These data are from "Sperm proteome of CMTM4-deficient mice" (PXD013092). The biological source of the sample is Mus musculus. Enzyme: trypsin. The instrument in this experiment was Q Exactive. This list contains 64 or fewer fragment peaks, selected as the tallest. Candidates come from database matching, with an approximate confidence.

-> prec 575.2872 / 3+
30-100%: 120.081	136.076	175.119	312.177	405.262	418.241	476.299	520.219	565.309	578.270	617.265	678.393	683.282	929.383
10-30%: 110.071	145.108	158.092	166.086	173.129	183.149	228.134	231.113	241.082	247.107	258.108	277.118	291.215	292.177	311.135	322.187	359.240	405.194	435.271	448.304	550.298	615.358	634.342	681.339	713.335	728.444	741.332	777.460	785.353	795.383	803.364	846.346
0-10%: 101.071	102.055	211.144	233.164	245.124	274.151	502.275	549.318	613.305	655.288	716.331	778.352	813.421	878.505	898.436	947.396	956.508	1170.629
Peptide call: [+144.1021]-EMN[+0.9840]YYTVLFGVSR
Match confidence: very high
Formula: C76[13C]3H118N17[15N]O23S
Precursor error: -0.7 ppm
Intensity explained: 44%
Observed mass: 1722.840 Da
Order not shown by the fragments: G10-S12
Peak identities:
immonium E	102.055
immonium F	120.081
immonium Y	136.076
whole tag	145.108
y1-NH3+	158.092
y1+	175.119
y2-NH3+	245.124
b1+	274.151
b2+	405.194
y4+	418.241
b3+	520.219
y5+	565.309
a4+	655.288
y6+	678.393
b4+	683.282
y7+	777.460
b5+	846.346
y8+	878.505
b6-H2O+	929.383
b6+	947.396